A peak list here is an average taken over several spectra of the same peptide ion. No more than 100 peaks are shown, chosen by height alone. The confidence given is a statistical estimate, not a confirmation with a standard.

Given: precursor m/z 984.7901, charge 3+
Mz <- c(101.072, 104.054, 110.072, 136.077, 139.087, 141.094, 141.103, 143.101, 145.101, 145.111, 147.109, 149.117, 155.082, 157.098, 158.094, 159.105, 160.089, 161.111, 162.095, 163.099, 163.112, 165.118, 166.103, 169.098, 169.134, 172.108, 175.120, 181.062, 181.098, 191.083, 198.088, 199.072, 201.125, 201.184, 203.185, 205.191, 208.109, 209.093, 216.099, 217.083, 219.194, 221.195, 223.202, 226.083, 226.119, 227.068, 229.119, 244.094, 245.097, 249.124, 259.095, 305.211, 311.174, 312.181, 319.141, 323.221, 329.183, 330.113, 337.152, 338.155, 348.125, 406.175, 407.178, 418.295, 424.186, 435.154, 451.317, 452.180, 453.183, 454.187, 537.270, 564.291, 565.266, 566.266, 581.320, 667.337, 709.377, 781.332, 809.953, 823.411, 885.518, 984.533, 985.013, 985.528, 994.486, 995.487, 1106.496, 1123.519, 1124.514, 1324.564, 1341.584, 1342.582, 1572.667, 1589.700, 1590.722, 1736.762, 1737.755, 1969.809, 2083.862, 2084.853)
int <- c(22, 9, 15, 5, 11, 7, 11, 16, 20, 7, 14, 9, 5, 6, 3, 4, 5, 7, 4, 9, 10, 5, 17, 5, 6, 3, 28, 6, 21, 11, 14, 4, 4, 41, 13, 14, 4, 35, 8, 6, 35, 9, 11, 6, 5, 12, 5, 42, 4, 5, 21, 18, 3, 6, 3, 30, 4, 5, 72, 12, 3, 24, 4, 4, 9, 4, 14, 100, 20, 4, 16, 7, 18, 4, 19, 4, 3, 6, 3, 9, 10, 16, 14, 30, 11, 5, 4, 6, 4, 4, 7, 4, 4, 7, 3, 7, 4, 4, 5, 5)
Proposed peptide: (itraq8)-Q(pyro)PQDIDTMFTFSMEGNNQPTAHR - probable
Modifications: an iTRAQ 8-plex tag on the N-terminus and cyclisation to pyroglutamate on Q1
Elemental formula: C119[13C]7H190N35[15N]O42S2
Calculated monoisotopic mass: 2951.3485 Da
Intensity explained: 19%
Backbone bonds with an ion: 11 of 22
Protein: NADH-quinone oxidoreductase subunit G (nuoG, P33602)
Protein positions: 726-748
Stretches of unproven order: Q1-I5, D6-M8, T10-F11, S12-M13, G15-N16, P19-A21
Marked peaks: 175.120: y1, 312.181: y2, 581.320: y5, 709.377: y6, 823.411: y7, 994.486: y9, 1123.519: y10, 1341.584: y12, 1589.700: y14, 1736.762: y15, 2083.862: y18, 158.094: y1-NH3, 564.291: y5-NH3, 1106.496: y10-NH3, 1324.564: y12-NH3, 1572.667: y14-NH3, 101.072: imm Q, 104.054: imm M, 110.072: imm H, 305.211: whole tag, 995.487: y9 isotope, 1124.514: y10 isotope, 1342.582: y12 isotope, 1590.722: y14 isotope, 1737.755: y15 isotope, 2084.853: y18 isotope

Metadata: Organism(s): Escherichia coli. Fragmentation method: HCD.